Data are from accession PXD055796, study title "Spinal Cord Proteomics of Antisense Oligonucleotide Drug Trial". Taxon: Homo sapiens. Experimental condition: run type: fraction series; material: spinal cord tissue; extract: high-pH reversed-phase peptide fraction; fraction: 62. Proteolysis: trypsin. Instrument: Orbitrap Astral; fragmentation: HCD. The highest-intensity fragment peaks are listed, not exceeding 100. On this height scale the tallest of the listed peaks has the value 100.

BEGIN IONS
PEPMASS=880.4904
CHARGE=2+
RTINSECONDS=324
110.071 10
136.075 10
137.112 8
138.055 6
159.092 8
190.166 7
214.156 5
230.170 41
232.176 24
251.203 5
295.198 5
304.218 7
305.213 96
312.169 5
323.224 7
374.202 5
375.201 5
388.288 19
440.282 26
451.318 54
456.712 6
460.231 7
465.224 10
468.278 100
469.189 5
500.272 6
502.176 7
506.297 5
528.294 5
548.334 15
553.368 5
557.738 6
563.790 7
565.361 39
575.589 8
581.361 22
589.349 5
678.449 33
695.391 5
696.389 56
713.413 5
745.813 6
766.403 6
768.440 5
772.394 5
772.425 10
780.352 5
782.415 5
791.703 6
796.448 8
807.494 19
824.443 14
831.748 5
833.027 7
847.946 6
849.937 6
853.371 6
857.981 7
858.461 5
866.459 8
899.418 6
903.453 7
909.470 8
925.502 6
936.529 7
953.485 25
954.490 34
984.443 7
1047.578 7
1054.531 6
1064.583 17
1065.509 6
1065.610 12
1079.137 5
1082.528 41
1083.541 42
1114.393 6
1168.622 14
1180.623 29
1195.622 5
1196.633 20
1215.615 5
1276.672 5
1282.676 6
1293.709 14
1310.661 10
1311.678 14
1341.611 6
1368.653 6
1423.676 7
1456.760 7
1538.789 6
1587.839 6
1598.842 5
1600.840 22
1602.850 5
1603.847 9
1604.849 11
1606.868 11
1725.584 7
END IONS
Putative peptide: (tmtpro)-YIDQEELNK(tmtpro) - 99%
PTMs: a TMTpro tag on the N-terminus and a TMTpro tag on K9
Elemental formula: C66[13C]14H128N14[15N]4O25
Calculated monoisotopic mass: 1758.9649 Da
Precursor mass error: +0.8 ppm
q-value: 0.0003
Fragment annotation: y1 (451.318), y2 (565.361), y3 (678.449), y4 (807.494), y5 (936.529), y6 (1064.583), b1 (468.278), b2 (581.361), b3 (696.389), b4 (824.443), b5 (953.485), b6 (1082.528), b7 (1195.622), y2-17 (548.334), y6-17 (1047.578), b6-17 (1065.509), a1 (440.282), a2 (553.368), a4 (796.448), a6 (1054.531), internal-DQEE (502.176), imm Y (136.075), cleaved tag (305.213)